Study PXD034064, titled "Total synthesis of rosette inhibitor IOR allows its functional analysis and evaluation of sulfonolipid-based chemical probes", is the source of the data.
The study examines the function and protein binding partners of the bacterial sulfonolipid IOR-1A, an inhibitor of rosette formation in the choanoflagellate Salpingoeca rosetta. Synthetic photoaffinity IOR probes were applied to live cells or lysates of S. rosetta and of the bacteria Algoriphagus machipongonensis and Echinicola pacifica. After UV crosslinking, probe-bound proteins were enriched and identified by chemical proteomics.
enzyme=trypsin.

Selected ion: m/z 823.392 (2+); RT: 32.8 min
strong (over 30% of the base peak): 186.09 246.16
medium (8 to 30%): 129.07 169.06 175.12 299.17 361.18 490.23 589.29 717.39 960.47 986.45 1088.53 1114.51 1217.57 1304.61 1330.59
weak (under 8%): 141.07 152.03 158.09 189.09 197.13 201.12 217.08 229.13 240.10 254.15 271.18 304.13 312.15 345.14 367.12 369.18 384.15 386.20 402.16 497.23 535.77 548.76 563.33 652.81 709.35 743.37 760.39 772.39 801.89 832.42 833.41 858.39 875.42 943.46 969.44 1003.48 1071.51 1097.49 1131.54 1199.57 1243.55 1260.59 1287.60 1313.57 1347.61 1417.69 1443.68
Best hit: GQISEQQDK(carb)VEDAR
Conf.: 90%
Other possibilities: none
PTMs: carbamylation on K9
Matched intensity: 69%
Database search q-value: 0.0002
Organism: Salpingoeca rosetta
Observed mass: 1644.769 Da
Annotation: y1 (175.12), y2 (246.16), y3 (361.18), y4 (490.23), y5 (589.29), y6 (760.39), y7 (875.42), y8 (1003.48), y9 (1131.54), y10 (1260.59), y11 (1347.61), b2 (186.09), b3 (299.17), b4 (386.20), y2-NH3 (229.13), y6-NH3 (743.37), y7-NH3 (858.39), y8-NH3 (986.45), y9-NH3 (1114.51), y10-NH3 (1243.55), y11-NH3 (1330.59), y12-NH3 (1443.68), b2-NH3 (169.06), b4-NH3 (369.18), b5-H2O (497.23), a2 (158.09), a3 (271.18), int SE-CO (189.09), int IS (201.12), int SE (217.08), int SEQ (345.14)